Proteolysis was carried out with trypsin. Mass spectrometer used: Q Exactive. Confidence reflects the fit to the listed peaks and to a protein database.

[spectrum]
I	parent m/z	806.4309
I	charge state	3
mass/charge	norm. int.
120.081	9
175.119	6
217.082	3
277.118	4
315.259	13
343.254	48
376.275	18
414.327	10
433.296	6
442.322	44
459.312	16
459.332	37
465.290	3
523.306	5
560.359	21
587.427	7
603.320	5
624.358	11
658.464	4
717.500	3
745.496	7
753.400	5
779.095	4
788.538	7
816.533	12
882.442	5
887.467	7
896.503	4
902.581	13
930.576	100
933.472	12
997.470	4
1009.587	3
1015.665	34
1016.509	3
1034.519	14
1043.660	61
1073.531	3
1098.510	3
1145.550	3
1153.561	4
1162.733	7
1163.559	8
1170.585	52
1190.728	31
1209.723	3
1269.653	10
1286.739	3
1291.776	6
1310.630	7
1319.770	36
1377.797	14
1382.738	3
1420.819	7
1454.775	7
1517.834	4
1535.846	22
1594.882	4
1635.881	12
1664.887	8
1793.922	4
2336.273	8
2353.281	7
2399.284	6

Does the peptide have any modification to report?
Yes, the following: a TMT 6/10/11-plex tag on the N-terminus, a TMT 6/10/11-plex tag on K1, oxidation on M14 and a TMT 6/10/11-plex tag on K15.

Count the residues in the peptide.
Number of residues: 15.

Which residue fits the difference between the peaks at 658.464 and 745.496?
A residue mass of 87.032, that of serine (S), matches the observed gap of 87.032.

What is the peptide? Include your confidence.
1. [+229.1629]-K[+229.1629]ASANIFETDEETM[+15.9949]K[+229.1629] - 99%

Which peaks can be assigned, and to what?
immonium F at 120.081; internal TD at 217.082; internal FE at 277.118; y1 at 376.275; y2-CH4SO at 459.312; y2 at 523.306; y3-CH4SO at 560.359; b1 at 587.427; y3 at 624.358; b2 at 658.464; a3 at 717.500; b3 at 745.496; y4 at 753.400; a4 at 788.538; b4 at 816.533; y5 at 882.442; a5 at 902.581; b5 at 930.576; y6-CH4SO at 933.472; y6 at 997.470; a6 at 1015.665; y7-CH4SO at 1034.519; b6 at 1043.660; y7 at 1098.510; a7 at 1162.733; y8-CH4SO at 1163.559; b7 at 1190.728; a8 at 1291.776; y9-CH4SO at 1310.630; b8 at 1319.770; b9 at 1420.819; b10-H2O at 1517.834; b10 at 1535.846; b11 at 1664.887; b12 at 1793.922

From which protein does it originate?
Adenosine 5'-monophosphoramidase (hit, A0AB72WDZ7), residues 45 to 59 (not unique: other genes encoding it, 1).